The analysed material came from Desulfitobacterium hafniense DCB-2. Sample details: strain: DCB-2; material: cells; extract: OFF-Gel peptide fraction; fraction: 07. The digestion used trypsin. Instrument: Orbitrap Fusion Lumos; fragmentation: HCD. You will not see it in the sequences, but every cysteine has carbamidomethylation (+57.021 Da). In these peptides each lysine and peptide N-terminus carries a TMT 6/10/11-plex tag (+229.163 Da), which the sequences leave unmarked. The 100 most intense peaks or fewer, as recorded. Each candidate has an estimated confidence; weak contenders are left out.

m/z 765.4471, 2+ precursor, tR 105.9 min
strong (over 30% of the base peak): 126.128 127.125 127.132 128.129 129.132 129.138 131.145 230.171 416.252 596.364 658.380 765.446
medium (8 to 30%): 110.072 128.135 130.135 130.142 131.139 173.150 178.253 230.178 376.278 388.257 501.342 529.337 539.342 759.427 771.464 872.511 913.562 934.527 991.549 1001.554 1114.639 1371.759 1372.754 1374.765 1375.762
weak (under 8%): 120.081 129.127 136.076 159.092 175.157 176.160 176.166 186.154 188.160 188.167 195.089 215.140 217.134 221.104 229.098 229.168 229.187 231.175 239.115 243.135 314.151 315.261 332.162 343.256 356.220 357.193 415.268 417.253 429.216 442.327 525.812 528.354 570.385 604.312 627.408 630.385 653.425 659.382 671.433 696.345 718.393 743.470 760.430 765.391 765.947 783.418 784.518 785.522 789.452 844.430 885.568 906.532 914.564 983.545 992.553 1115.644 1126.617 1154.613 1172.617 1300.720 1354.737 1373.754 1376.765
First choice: WIELYGYK
Confidence: firm, 99%
Mods: only the fixed ones; Precursor mass error: +6.6 ppm; Intensity explained: 81%; Taxon: Desulfitobacterium hafniense; Measured neutral mass: 1528.880 Da; Order not fixed by the main ion series: none
Peak identities:
376.278: y1 +K
539.342: y2 +Y
596.364: y3 +G
759.427: y4 +Y
872.511: y5 +L
1001.554: y6 +E
1114.639: y7 +I
416.252: b1 +W
529.337: b2 +I
658.380: b3 +E
771.464: b4 +L
934.527: b5 +Y
991.549: b6 +G
1154.613: b7 +Y
983.545: y6-H2O
388.257: a1
501.342: a2
630.385: a3
743.470: a4
906.532: a5
1126.617: a7
765.446: prec(2+)
215.140: internal-IE-CO
243.135: internal-IE
356.220: internal-IEL
136.076: imm Y
159.092: imm W
230.171: intact tag
126.128: reporter ion
127.125: reporter ion
127.132: reporter ion
128.129: reporter ion
128.135: reporter ion
129.127: reporter ion
129.132: reporter ion
129.138: reporter ion
130.135: reporter ion
130.142: reporter ion
131.139: reporter ion
131.145: reporter ion
231.175: intact tag M+1
417.253: b1 M+1
659.382: b3 M+1
760.430: y4 M+1
765.947: prec(2+) M+1
992.553: b6 M+1
1115.644: y7 M+1